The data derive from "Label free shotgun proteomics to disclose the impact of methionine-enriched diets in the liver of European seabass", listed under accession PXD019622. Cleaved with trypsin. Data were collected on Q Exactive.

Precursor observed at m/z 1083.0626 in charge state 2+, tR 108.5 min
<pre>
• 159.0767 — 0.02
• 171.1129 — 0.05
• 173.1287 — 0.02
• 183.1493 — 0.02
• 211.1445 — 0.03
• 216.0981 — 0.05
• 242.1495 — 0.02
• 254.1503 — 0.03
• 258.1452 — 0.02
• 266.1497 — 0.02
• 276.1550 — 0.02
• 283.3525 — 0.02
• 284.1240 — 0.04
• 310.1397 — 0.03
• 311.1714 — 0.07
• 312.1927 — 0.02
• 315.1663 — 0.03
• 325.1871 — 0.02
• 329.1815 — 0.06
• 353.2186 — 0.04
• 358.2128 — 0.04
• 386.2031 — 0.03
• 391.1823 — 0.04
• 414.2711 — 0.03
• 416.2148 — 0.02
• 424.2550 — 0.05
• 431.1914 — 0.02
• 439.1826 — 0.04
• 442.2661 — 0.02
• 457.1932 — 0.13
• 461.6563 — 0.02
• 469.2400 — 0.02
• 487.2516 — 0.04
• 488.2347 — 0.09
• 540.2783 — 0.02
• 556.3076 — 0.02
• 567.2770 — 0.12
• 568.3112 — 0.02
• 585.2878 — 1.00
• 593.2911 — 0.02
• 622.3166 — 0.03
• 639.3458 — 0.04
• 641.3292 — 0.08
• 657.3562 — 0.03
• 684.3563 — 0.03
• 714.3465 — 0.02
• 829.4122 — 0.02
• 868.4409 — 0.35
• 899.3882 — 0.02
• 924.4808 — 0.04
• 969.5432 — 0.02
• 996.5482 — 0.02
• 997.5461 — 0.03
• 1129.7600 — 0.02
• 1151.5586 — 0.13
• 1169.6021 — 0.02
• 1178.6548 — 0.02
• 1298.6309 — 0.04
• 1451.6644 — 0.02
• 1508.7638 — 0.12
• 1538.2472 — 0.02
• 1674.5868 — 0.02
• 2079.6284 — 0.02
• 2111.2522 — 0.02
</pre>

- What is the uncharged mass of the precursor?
  Mass (neutral) 2164.111 Da, computed as (m/z − 1.00728) × 2.

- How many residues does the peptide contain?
  21 residues in total.

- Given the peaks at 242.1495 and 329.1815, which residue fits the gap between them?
  The residue matching the gap of 87.0320 is serine (S), residue mass 87.0320.

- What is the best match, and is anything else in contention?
  AVASLNTPLFPADPSVPPDEK (99%)

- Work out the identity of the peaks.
  int. AS (159.0767), b2 (171.1129), int. PL-CO (183.1493), int. PL (211.1445), int. NT (216.0981), b3 (242.1495), y2-H2O (258.1452), y2 (276.1550), int. PAD (284.1240), int. PPD (310.1397), b4-H2O (311.1714), int. TPL (312.1927), int. SLN (315.1663), b4 (329.1815), int. PLF (358.2128), int. ASLN (386.2031), y3 (391.1823), a5 (414.2711), int. SLNT (416.2148), b5-H2O (424.2550), int. FPAD (431.1914), int. PPDE (439.1826), b5 (442.2661), y4 (488.2347), b6 (556.3076), y5-H2O (567.2770), y5 (585.2878), int. PSVPPD (593.2911), b7-H2O (639.3458), int. PLFPAD (641.3292), b7 (657.3562), y6 (684.3563), y8 (868.4409), b10-H2O (996.5482), b10-H2O M+1 (997.5461), y11 (1151.5586), y12 (1298.6309), y14 (1508.7638)

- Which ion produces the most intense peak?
  For m/z 585.2878, the assignment is y5: the last 5 residues (PPDEK), charge 1+.

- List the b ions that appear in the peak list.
  b2, b3, b4, b5, b6 and b7.